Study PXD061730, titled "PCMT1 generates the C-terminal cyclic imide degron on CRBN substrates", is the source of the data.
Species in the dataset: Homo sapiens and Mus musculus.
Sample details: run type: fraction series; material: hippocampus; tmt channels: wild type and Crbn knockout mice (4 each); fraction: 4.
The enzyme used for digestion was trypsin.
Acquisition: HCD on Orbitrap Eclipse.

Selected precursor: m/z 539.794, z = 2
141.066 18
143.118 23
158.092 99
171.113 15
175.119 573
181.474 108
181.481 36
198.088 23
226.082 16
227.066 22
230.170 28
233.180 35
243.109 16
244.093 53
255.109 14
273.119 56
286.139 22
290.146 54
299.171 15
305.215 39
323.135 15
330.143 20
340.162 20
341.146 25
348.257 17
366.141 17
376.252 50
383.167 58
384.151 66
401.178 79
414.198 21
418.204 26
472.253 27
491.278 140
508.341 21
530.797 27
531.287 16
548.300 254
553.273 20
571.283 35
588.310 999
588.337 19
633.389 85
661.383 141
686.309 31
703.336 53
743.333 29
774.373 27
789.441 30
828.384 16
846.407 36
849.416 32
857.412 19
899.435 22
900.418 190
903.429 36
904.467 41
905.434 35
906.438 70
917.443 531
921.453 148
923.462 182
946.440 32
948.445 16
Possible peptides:
* (+304.21)-ADGIQDR | 0.99
Elemental formula: C38[13C]7H76N12[15N]2O16
Monoisotopic mass: 1077.5739 Da
Cleavages seen: 6 of 6
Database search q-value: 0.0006
Observed mass: 1077.573 Da
Order not fixed by the main ion series: none
Peak annotations: {"143.118": "int GI-CO", "158.092": "y1-NH3", "171.113": "int GI", "175.119": "y1", "244.093": "int QD", "273.119": "y2-NH3", "286.139": "int DGI", "290.146": "y2", "299.171": "int GIQ", "305.215": "tag ion", "348.257": "a1", "376.252": "b1", "401.178": "y3-NH3", "414.198": "int DGIQ", "418.204": "y3", "491.278": "b2", "531.287": "y4", "548.300": "b3", "571.283": "y5-NH3", "588.310": "y5", "633.389": "a4", "661.383": "b4", "686.309": "y6-NH3", "703.336": "y6", "789.441": "b5", "904.467": "b6"}